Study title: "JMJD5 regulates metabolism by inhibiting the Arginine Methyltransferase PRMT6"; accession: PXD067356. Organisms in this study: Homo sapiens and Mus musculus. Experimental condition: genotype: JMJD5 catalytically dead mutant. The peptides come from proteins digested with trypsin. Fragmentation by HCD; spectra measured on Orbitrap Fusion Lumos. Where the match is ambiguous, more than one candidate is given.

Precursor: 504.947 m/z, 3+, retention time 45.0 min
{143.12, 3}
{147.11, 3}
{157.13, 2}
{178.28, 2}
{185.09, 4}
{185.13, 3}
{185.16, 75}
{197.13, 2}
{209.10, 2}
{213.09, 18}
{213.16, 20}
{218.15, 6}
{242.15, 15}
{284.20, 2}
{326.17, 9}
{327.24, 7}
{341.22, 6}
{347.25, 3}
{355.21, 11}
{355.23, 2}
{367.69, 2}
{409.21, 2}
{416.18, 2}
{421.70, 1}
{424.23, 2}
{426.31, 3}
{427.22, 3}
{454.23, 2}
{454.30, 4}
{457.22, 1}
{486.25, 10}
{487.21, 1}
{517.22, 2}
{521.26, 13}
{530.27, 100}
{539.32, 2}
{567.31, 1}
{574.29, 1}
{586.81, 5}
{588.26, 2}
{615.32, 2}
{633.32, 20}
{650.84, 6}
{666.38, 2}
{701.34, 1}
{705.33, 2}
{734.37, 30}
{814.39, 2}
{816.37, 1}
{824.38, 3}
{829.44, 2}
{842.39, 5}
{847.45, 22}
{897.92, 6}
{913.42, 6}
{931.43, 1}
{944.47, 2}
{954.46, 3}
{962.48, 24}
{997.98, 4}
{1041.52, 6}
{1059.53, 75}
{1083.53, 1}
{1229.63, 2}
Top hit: VIAGLPDLTFMHAK (prob. 99%)
Mods: none | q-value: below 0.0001 | Protein's organism: Homo sapiens | Order taken from the database: V1-I2
Explained peaks: 147.11: y1; 157.13: internal IA-CO; 185.09: internal PD-CO; 185.13: internal IA; 185.16: a2; 209.10: internal HA; 213.09: internal PD; 213.16: b2; 218.15: y2; 242.15: internal IAG; 284.20: b3; 326.17: internal LPD; 341.22: b4; 355.21: y3; 355.23: internal IAGL; 367.69: y6²⁺; 416.18: internal FMH; 424.23: y7²⁺; 426.31: a5; 427.22: internal PDLT; 454.30: b5; 486.25: y4; 487.21: internal FMHA; 517.22: internal TFMH; 521.26: y9-H2O²⁺; 530.27: y9²⁺; 574.29: internal PDLTF; 586.81: y10²⁺; 615.32: y11²⁺; 633.32: y5; 650.84: y12²⁺; 666.38: b7; 705.33: internal PDLTFM; 734.37: y6; 829.44: y7-H2O; 847.45: y7; 944.47: y8-H2O; 962.48: y8; 1041.52: y9-H2O; 1059.53: y9; 1229.63: y11